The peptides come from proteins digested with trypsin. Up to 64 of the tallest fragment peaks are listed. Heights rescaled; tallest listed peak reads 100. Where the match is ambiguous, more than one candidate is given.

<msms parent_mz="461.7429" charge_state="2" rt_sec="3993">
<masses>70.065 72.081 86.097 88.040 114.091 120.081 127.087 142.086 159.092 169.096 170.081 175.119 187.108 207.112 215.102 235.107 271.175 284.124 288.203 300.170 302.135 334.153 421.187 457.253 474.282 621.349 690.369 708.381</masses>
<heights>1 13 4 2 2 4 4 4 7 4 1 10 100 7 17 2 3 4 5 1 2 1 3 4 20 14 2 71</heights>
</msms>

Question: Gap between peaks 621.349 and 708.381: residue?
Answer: The gap comes to 87.032. The residue that fits is serine (S), residue mass 87.032.

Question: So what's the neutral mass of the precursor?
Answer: The m/z less the proton mass (1.00728), all multiplied by 2, is 921.471 Da.

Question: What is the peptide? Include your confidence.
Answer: DVSFWLR
Probability: 99%
Could also be: none found

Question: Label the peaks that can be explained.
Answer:
m/z 175.119: y1
m/z 288.203: y2
m/z 474.282: y3
m/z 621.349: y4
m/z 708.381: y5
m/z 215.102: b2
m/z 302.135: b3
m/z 271.175: y2-NH3
m/z 457.253: y3-NH3
m/z 690.369: y5-H2O
m/z 284.124: b3-H2O
m/z 88.040: a1
m/z 187.108: a2
m/z 207.112: internal SF-CO
m/z 235.107: internal SF
m/z 300.170: internal WL
m/z 334.153: internal FW
m/z 421.187: internal SFW
m/z 72.081: Imm-V
m/z 86.097: Imm-L/I
m/z 120.081: Imm-F
m/z 159.092: Imm-W

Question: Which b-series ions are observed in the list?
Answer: b2 and b3.

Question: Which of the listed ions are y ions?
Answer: y1, y2, y3, y4 and y5.

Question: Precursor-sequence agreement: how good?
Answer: With a calculated m/z of 461.7427, the error comes to +0.4 ppm.